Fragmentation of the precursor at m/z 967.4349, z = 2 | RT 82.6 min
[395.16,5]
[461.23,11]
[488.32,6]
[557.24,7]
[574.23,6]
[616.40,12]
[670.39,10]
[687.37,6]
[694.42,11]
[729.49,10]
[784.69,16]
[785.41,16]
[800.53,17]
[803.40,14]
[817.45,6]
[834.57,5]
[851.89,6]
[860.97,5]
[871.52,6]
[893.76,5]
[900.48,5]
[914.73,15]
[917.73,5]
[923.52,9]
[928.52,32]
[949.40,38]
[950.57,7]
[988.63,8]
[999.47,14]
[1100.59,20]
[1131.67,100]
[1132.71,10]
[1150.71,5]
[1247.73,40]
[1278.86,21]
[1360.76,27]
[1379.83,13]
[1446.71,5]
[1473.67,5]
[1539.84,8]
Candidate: C(cam)AYC(cam)TFPAYAIQGQAGR
Reliability: near certain, 98%
PTMs: carbamidomethylation on C1 and carbamidomethylation on C4
Molecular formula: C84H124N24O25S2
Share of listed intensity explained: 44%
Bonds covered: 10 of 16
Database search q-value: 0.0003
Residues the ladder does not order: C1-A2, A8-Y9, G13-R17
Peak assignments:
[395.16,5] b3
[461.23,11] unassigned
[488.32,6] y5
[557.24,7] unassigned
[574.23,6] unassigned
[616.40,12] y6
[670.39,10] unassigned
[687.37,6] unassigned
[694.42,11] unassigned
[729.49,10] y7
[784.69,16] unassigned
[785.41,16] b6-H2O
[800.53,17] y8
[803.40,14] b6
[817.45,6] unassigned
[834.57,5] unassigned
[851.89,6] y15^2
[860.97,5] unassigned
[871.52,6] unassigned
[893.76,5] unassigned
[900.48,5] b7
[914.73,15] unassigned
[917.73,5] unassigned
[923.52,9] unassigned
[928.52,32] unassigned
[949.40,38] unassigned
[950.57,7] unassigned
[988.63,8] unassigned
[999.47,14] unassigned
[1100.59,20] unassigned
[1131.67,100] y11
[1132.71,10] y11 isotope
[1150.71,5] unassigned
[1247.73,40] unassigned
[1278.86,21] y12
[1360.76,27] unassigned
[1379.83,13] y13
[1446.71,5] b12
[1473.67,5] unassigned
[1539.84,8] y14

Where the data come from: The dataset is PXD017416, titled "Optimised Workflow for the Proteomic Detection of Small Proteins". Species of origin: Bacillus subtilis subsp. subtilis str. 168. Sample conditions: strain: 168 trp+; material: cells; extract: trypsin digest; method: LTQ Orbitrap Elite, CID. The protease used was trypsin. Fragmentation mode: CID. Expect fragment mass errors of up to 0.5 m/z.